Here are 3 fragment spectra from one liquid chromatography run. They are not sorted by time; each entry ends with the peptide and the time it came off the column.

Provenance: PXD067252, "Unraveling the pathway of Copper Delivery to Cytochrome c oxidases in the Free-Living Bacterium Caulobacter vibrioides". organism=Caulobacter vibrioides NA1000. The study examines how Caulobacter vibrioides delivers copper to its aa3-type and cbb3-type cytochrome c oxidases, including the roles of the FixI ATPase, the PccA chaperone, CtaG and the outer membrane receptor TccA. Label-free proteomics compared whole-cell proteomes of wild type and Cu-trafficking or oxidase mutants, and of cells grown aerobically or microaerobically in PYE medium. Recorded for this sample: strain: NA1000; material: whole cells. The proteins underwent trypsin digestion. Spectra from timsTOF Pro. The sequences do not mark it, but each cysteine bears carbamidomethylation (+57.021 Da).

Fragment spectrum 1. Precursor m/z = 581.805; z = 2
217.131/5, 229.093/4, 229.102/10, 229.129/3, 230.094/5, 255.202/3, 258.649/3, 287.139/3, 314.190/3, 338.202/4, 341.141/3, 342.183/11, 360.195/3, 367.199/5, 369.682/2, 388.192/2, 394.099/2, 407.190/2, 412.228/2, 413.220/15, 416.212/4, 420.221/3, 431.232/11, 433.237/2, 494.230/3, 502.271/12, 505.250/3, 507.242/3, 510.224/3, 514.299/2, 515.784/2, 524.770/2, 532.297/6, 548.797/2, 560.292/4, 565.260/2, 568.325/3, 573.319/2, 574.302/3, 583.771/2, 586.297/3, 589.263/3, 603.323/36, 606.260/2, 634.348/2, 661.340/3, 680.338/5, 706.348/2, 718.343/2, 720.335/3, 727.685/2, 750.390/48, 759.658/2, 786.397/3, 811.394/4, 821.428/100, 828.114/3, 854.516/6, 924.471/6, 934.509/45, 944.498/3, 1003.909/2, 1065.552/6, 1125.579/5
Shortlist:
1) PMIAFTAAGGAR (99%)
Annotation: b2 (229.102), y2-NH3 (229.129), a3 (314.190), b3 (342.183), y4 (360.195), b4 (413.220), y5 (431.232), y6 (502.271), y11-NH3^2 (524.770), a5 (532.297), b5 (560.292), y7-NH3 (586.297), y7 (603.323), b6 (661.340), y8 (750.390), y9 (821.428), y10 (934.509), y11 (1065.552)
tR = 38.3 min

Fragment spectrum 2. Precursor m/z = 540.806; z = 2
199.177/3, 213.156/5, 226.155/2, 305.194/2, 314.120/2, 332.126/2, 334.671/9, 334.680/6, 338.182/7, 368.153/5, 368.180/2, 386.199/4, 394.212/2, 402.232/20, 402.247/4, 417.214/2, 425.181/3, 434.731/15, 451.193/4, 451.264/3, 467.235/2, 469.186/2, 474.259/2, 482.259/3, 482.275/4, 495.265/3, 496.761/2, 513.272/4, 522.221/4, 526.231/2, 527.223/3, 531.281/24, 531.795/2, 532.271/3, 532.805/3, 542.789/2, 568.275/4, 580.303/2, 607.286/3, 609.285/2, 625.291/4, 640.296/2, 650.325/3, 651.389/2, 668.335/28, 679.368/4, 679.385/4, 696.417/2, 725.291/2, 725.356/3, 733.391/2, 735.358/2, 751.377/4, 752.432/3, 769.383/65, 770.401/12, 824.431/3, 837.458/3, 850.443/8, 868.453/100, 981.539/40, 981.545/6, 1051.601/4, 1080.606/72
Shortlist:
1) VLVTHQ(deam)TGPK (99%)
Annotation: b2 (213.156), y2-H2O (226.155), y6^2 (334.671), int VTH (338.182), y4 (402.232), int HQ(deam)TG (425.181), y8^2 (434.731), int LVTH (451.264), y9-H2O^2 (482.259), y5-H2O (513.272), y5 (531.281), parent-H2O^2 (531.795), y6-H2O (650.325), y6 (668.335), b6 (679.385), y7-H2O (751.377), y7 (769.383), b8 (837.458), y8-H2O (850.443), y8 (868.453), y9 (981.539), parent (1080.606)
tR = 15.9 min

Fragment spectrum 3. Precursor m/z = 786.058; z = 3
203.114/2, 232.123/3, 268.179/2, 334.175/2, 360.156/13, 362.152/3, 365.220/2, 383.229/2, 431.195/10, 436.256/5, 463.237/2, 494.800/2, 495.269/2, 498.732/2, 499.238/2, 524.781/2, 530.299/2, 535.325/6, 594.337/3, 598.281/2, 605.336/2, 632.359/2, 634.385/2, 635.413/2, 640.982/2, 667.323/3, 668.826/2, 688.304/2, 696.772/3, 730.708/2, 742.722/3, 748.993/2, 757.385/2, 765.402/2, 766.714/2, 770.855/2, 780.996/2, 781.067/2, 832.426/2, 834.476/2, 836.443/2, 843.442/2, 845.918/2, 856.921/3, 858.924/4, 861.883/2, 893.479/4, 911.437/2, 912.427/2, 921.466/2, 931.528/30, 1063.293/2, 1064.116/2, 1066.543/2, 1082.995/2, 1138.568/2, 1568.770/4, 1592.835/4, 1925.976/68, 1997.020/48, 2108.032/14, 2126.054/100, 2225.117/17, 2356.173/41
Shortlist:
1) MVEAPIFHVNGDDPEAVVFAAK (99%)
Annotation: b3 (360.156), b4 (431.195), y4 (436.256), b8^2 (463.237), int PIFH (495.269), y5 (535.325), int PIFHV (594.337), y6 (634.385), y8 (834.476), b16^2 (861.883), b17^2 (911.437), y9 (931.528), b10 (1138.568), y15 (1568.770), y18 (1925.976), y19 (1997.020), y20-H2O (2108.032), y20 (2126.054), y21 (2225.117), parent (2356.173)
tR = 42.0 min